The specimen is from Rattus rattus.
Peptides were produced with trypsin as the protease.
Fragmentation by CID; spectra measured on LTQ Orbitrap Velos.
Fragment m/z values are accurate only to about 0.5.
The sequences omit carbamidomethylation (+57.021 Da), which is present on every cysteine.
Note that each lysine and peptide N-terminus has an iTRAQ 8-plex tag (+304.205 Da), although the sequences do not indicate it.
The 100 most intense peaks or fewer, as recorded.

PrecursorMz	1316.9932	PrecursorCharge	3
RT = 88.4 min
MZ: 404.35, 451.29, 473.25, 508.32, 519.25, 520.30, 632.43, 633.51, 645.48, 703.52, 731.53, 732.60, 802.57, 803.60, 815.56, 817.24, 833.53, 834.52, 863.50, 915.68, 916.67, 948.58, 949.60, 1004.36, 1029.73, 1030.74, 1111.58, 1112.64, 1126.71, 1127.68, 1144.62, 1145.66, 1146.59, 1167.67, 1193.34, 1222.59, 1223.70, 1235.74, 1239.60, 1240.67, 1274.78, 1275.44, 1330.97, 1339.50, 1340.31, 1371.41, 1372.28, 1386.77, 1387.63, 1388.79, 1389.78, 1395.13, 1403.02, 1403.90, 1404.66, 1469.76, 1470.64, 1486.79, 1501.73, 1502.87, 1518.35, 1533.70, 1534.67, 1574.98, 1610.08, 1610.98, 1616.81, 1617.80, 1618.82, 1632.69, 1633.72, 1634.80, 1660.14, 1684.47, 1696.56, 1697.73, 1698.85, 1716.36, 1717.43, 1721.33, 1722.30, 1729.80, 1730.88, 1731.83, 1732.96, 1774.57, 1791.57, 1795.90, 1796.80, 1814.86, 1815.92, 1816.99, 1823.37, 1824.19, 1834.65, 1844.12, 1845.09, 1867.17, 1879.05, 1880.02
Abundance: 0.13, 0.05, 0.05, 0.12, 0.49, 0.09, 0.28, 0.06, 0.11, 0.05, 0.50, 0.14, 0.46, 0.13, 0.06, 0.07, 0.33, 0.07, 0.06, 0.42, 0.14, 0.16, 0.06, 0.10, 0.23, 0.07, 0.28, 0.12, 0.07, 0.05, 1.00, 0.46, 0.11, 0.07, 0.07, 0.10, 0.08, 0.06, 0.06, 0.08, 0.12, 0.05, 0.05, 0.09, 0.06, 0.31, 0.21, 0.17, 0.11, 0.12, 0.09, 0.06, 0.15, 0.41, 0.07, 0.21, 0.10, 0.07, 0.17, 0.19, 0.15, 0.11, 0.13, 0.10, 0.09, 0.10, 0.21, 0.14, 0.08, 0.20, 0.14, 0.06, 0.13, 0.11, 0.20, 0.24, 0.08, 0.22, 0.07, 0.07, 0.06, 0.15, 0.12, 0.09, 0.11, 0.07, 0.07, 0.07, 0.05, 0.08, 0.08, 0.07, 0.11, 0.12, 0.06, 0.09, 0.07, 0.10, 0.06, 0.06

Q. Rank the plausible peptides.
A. VDIVAINDPFIDLNYM(+15.99)VYM(+15.99)FQYDSTHGK
P(correct): 0.99

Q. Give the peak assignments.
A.
| m/z | ion |
|---|---|
| 404.35 | b1 |
| 451.29 | y1 |
| 508.32 | y2 |
| 519.25 | b2 |
| 520.30 | b2 13C |
| 632.43 | b3 |
| 633.51 | b3 13C |
| 645.48 | y3 |
| 703.52 | a4 |
| 731.53 | b4 |
| 732.60 | b4 13C |
| 802.57 | b5 |
| 803.60 | b5 13C |
| 815.56 | y5-H2O |
| 833.53 | y5 |
| 834.52 | y5 13C |
| 915.68 | b6 |
| 916.67 | b6 13C |
| 948.58 | y6 |
| 949.60 | y6 13C |
| 1004.36 | b15²⁺ |
| 1029.73 | b7 |
| 1030.74 | b7 13C |
| 1111.58 | y7 |
| 1112.64 | y7 13C |
| 1126.71 | b8-H2O |
| 1144.62 | b8 or y26³⁺ |
| 1222.59 | y8-NH3 |
| 1239.60 | y8 |
| 1386.77 | y9 |
| 1387.63 | y9 13C |
| 1388.79 | b10 |
| 1389.78 | b10 13C |
| 1533.70 | y10 |
| 1534.67 | y10 13C |
| 1610.08 | y24²⁺ |
| 1616.81 | b12 |
| 1617.80 | b12 13C |
| 1721.33 | b26²⁺ |
| 1795.90 | y12 |
| 1796.80 | y12 13C |
| 1844.12 | b14 |
| 1845.09 | b14 13C |

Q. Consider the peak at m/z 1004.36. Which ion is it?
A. At m/z 1004.36 the ion is b15²⁺, which denotes the first 15 residues (VDIVAINDPFIDLNY), charge 2+.